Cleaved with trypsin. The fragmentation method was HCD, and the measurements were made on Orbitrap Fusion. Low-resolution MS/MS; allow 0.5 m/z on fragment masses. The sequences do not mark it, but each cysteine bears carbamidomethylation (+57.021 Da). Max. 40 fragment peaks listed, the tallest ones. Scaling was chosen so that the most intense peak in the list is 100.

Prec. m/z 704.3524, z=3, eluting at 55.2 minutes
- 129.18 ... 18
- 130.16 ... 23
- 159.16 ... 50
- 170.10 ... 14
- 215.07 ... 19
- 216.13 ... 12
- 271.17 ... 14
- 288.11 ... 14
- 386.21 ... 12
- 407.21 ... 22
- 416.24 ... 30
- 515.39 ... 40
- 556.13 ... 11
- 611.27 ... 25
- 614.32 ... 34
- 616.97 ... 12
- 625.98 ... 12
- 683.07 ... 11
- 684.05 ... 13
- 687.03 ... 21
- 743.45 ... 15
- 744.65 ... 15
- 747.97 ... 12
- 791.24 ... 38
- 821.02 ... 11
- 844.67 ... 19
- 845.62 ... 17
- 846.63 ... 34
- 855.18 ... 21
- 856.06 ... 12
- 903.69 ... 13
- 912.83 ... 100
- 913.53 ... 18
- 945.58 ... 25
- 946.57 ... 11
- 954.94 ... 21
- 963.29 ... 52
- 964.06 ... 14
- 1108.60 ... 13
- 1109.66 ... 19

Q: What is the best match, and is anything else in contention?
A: WTDQSGAEKYTTEVVLQR
Certainty: very strong, 99%

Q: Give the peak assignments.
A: {"159.16": "imm. W", "288.11": "b2", "416.24": "y3", "515.39": "y4", "614.32": "y5", "743.45": "y6", "791.24": "y14^2+", "855.18": "y15^2+", "903.69": "y16-18^2+", "912.83": "y16^2+", "945.58": "y8", "946.57": "y8 iso1", "963.29": "y17^2+", "1108.60": "y9"}